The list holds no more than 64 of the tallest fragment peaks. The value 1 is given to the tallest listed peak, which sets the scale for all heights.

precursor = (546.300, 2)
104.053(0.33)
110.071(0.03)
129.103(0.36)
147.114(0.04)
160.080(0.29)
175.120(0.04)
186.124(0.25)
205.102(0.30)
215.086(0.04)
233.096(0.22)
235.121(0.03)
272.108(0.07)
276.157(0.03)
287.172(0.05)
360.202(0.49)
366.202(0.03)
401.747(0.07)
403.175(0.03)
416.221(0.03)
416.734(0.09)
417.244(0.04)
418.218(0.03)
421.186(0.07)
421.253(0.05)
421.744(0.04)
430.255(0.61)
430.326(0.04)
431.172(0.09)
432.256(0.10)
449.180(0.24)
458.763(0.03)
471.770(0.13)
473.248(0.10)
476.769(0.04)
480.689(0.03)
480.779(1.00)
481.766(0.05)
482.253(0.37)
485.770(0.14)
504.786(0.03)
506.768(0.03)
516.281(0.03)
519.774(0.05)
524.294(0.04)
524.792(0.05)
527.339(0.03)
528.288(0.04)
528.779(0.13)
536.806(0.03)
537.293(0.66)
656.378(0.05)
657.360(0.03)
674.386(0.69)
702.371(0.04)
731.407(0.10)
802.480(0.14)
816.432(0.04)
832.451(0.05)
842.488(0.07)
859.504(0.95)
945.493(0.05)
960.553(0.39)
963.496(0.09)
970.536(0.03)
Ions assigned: 147.114 y1 | 276.157 y2 | 432.256 y3 | 674.386 y5 | 802.480 y6 | 401.747 y6 2+ | 859.504 y7 | 430.255 y7 2+ | 960.553 y8 | 480.779 y8 2+ | 233.096 b2 | 418.218 b4 | 945.493 b8 | 473.248 b8 2+ | 129.103 y1-H2O | 527.339 y4-H2O | 656.378 y5-H2O | 657.360 y5-NH3 | 421.253 y7-H2O 2+ | 421.744 y7-NH3 2+ | 471.770 y8-H2O 2+ | 215.086 b2-H2O | 272.108 b3-H2O | 205.102 a2 | 537.293 precursor-H2O 2+ | 186.124 int(GK) | 287.172 int(TGK) | 104.053 Imm-M
Leading candidate: MTGKEIREK [almost certain, 99%]
Modifications: none | Calculated monoisotopic mass: 1090.5805 Da | Explained intensity: 69% | Cleavages seen: 7 of 8 | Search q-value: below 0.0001 | Residues the ladder does not order: E5-I6

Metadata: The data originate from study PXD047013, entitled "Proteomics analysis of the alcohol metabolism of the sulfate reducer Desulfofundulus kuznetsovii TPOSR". Source species: Desulfofundulus sp. TPOSR. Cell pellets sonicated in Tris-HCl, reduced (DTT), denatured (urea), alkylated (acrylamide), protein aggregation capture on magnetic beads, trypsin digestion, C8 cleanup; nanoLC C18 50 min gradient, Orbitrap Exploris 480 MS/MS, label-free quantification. Experimental condition: strain: TPOSR (DSM 110707); genome: GCF_011393055.1; material: cells; treatment: lactate (20 mM) as electron donor; time: mid-exponential phase. Digested with trypsin. Data were collected with HCD fragmentation on Orbitrap Exploris 480.